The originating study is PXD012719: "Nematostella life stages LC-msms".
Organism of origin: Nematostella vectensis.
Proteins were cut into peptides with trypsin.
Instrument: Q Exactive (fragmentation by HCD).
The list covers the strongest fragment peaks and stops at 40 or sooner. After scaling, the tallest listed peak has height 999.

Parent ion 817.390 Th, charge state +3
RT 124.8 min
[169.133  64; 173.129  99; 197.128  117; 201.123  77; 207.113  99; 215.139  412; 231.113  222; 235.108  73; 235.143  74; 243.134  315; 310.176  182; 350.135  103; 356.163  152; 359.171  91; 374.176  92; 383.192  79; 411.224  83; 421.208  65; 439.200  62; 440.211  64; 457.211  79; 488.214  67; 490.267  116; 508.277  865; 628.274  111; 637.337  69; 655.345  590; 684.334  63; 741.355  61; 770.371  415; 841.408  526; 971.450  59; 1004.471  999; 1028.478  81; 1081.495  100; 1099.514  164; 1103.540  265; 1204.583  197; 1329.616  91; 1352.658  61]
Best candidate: EIMTNGPVEGAFTVYADFPTYK
Match probability: 99%
Modified residues: none; Monoisotopic mass: 2449.1512 Da; Explained intensity: 90%; Bond coverage: 14 of 21; Source protein: Peptidase C1A papain C-terminal domain-containing protein (NEMVEDRAFT_v1g191860, A7SNX0); Protein positions: 165-186; Measured neutral mass: 2449.148 Da; Order not fixed by the main ion series: E1-I2, T4-E9, Y21-K22
Annotation: 169.13 (int(PV-CO)); 173.13 (int(TV-CO)); 197.13 (int(PV)); 201.12 (int(TV)); 207.11 (int(YA-CO)); 215.14 (a2); 235.11 (int(YA)); 243.13 (b2); 310.18 (y2); 350.14 (int(YAD)); 356.16 (b3-H2O); 374.18 (b3); 383.19 (int(GPVE)); 411.22 (y3); 421.21 (y7 2+); 457.21 (b4-H2O); 490.27 (y4-H2O); 508.28 (y4); 628.27 (b6-H2O); 637.34 (y5-H2O); 655.35 (y5); 770.37 (y6); 841.41 (y7); 971.45 (b9); 1004.47 (y8); 1028.48 (b10); 1081.50 (b11-H2O); 1099.51 (b11); 1103.54 (y9); 1204.58 (y10); 1329.62 (b13-H2O)